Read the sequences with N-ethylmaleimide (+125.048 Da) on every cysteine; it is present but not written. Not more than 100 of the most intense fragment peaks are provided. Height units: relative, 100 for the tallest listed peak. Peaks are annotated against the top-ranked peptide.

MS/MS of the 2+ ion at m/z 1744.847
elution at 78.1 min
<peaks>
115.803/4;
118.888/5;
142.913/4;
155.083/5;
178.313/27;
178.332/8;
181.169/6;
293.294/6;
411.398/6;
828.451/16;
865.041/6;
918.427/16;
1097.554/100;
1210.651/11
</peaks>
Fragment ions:
- 155.083: internal PG
- 828.451: y8+
- 918.427: b10+
- 1097.554: y11+
- 1210.651: y12+
ID: SQGAAPSGYVPNTNADGTYNVTLIPGDGIGPEISR (confidence 60%)
Precursor neutral mass: 3487.679 Da

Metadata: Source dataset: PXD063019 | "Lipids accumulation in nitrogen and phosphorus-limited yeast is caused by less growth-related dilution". Species listed for the study: Yarrowia lipolytica and Rhodotorula toruloides. Sample conditions: strain: IFO0880; material: cells; method: label-free data-dependent acquisition, Orbitrap Fusion Lumos. Digestion was done with trypsin. Fragmentation technique: HCD.